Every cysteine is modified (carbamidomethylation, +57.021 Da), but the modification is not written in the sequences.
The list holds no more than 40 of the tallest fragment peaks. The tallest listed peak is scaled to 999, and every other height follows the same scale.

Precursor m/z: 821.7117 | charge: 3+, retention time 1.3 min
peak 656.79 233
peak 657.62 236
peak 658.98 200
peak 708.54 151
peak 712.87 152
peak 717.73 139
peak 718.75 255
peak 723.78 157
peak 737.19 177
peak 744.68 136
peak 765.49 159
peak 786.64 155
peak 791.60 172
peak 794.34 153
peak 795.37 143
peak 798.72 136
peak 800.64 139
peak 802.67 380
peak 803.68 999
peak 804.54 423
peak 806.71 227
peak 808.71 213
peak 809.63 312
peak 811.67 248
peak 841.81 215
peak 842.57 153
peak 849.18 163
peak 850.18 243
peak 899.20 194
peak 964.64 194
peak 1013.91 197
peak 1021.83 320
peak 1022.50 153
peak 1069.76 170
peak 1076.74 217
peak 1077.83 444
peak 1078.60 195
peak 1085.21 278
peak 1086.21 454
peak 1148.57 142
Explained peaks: y11(2+) at 658.98 | y12(2+) +V at 708.54 | y15(2+) +P[Oxidation]LG at 850.18 | y17(2+) +DN at 964.64 | y18(2+) +D at 1021.83 | y19(2+) +Q at 1086.21 | y6-17 at 794.34 | y13(2+) or a6 at 737.19
What it could be:
* YEQDDNP[Oxidation]LGVIGSFTYTEKDR 0.30

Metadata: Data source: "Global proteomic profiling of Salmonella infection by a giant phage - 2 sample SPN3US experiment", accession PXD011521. Proteolysis was carried out with trypsin. The data come from LTQ Orbitrap Velos. Fragment m/z values are accurate only to about 0.5.